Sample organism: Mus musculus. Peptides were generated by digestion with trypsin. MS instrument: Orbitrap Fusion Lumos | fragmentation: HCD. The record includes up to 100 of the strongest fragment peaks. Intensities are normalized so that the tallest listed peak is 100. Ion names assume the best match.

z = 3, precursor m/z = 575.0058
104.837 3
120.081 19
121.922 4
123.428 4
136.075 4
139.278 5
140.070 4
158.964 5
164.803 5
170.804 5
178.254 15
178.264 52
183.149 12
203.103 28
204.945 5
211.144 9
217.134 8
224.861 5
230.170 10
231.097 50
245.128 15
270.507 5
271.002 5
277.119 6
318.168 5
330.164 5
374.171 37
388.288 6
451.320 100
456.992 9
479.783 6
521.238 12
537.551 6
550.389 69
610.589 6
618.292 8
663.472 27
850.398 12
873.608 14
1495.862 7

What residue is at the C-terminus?
Lysine, symbol K.

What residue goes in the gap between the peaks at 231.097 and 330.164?
A gap of 99.067 fits valine (V), residue mass 99.068.

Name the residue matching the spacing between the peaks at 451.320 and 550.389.
The two peaks differ by 99.069; this matches valine (V), residue mass 99.068.

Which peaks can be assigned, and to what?
  451.320 y1 +K[+304.2071]
  550.389 y2 +V
  663.472 y3 +L
  873.608 y5 +PL
  231.097 b2 +TE
  330.164 b3 +V
  850.398 b7
  203.103 a2
  183.149 internal-PL-CO
  211.144 internal-PL
  217.134 internal-PF-CO
  245.128 internal-PF
  277.119 internal-FE
  374.171 internal-PFE
  521.238 internal-PFEF
  618.292 internal-PFEFP
  120.081 immonium F

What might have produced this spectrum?
TEVPFEFPLLVK[+304.2071] (prob. 99%)

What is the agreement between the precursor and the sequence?
Calculated m/z 575.0049 implies an error of +1.6 ppm.